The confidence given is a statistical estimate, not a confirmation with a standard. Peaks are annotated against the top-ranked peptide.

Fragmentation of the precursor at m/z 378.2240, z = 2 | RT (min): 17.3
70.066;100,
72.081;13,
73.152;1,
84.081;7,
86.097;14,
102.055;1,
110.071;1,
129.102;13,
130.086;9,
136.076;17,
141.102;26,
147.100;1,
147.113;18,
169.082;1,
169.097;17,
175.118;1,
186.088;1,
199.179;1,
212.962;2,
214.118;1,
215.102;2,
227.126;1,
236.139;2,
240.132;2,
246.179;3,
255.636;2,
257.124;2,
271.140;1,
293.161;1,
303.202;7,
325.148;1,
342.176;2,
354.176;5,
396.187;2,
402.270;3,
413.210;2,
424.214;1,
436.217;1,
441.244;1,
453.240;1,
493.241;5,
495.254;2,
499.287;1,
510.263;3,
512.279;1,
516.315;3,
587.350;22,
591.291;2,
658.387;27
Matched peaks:
70.07,Imm-P
72.08,Imm-V
84.08,Imm-K-NH3
129.10,y1-H2O
130.09,y1-NH3
141.10,a2
147.11,y1
169.10,b2
186.09,int(AN)
214.12,int(NV)
240.13,b3
246.18,y2
257.12,int(AAN)
271.14,int(NVG)
303.20,y3
342.18,int(ANVG)
354.18,b4
402.27,y4
436.22,b5-NH3
453.24,b5
493.24,b6-NH3
499.29,y5-NH3
510.26,b6
516.32,y5
587.35,y6
658.39,y7
Call: PAANVGVK (prob. 0.99)
Formula: C33H58N10O10; Precursor mass error: -0.4 ppm; Matched intensity: 83%; Backbone bonds with an ion: 7 of 7; Source protein: Transthyretin (TTR, O46375); Location: 44-51; Organism: Bos taurus; Precursor neutral mass: 754.433 Da

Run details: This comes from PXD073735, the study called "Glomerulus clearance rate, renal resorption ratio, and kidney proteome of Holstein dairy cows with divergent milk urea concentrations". The sample under study is from Bos taurus. Recorded for this sample: strain: German Holstein; material: kidney cortex and medulla; medium: total mixed ration, 15% crude protein. Cleaved with trypsin. Spectrometer: Q Exactive HF.